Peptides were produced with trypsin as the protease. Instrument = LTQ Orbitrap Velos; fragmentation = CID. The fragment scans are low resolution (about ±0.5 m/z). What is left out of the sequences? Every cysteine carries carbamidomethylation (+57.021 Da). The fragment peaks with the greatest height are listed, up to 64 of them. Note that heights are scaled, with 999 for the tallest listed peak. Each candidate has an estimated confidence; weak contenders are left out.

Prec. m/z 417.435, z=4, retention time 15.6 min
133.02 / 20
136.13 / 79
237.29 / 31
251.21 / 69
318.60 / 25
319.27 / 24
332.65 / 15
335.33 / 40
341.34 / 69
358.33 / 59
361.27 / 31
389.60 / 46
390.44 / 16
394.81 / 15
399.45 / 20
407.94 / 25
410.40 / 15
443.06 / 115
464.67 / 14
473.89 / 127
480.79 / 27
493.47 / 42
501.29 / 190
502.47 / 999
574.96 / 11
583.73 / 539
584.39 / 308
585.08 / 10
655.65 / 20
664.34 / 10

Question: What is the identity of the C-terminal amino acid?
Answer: K (lysine).

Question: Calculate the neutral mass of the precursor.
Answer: Taking the proton mass 1.00728 off the m/z and then multiplying by 4 gives 1665.711 Da.

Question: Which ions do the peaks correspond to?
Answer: 502.47: y8++, 583.73: y9++, 501.29: b4, 473.89: y7++, 443.06: y10+++, 136.13: imm. Y, 251.21: b4++, 341.34: b3, 389.60: y9+++, 335.33: y8+++, 361.27: b6++, 480.79: y11+++

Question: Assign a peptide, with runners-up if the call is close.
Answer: KVICYGDHCEEEK
ID confidence: high